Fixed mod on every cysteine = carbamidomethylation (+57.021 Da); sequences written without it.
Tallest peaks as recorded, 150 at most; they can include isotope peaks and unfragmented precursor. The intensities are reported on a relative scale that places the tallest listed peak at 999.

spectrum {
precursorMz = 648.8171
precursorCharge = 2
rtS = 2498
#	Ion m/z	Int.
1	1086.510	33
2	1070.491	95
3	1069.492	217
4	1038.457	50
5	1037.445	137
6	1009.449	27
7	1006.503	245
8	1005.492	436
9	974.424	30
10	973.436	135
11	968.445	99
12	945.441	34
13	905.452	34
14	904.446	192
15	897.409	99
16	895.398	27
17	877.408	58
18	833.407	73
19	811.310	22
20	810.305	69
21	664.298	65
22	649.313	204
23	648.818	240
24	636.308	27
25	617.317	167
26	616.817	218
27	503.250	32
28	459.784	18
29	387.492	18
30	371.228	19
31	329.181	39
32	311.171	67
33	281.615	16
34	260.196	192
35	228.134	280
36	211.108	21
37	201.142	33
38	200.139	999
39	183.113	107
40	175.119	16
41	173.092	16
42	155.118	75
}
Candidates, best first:
1. NITAGANPM[Oxidation]EIK plus a sodium ion in place of a proton (+21.982 Da), site not determined - low, 40%
Observed mass: 1295.620 Da
Explained peaks:
260.20,y2
897.41,y8
968.45,y9
1069.49,y10
228.13,b2
329.18,b3
833.41,y8-CH4SO
904.45,y9-CH4SO
1005.49,y10-CH4SO
211.11,b2-NH3
311.17,b3-H2O
973.44,b10-CH4SO
1086.51,b11-CH4SO
200.14,a2
616.82,p-CH4SO++
648.82,p++
173.09,int(TA)
201.14,a2 M+1
617.32,p-CH4SO++ M+1
905.45,y9-CH4SO M+1
1006.50,y10-CH4SO M+1
1070.49,y10 M+1

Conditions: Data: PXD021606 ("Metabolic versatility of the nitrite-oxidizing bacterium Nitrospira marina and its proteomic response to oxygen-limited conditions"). The material is from Nitrospira marina Nb-295. Proteins were subjected to digestion with trypsin. The spectra were recorded on Q Exactive.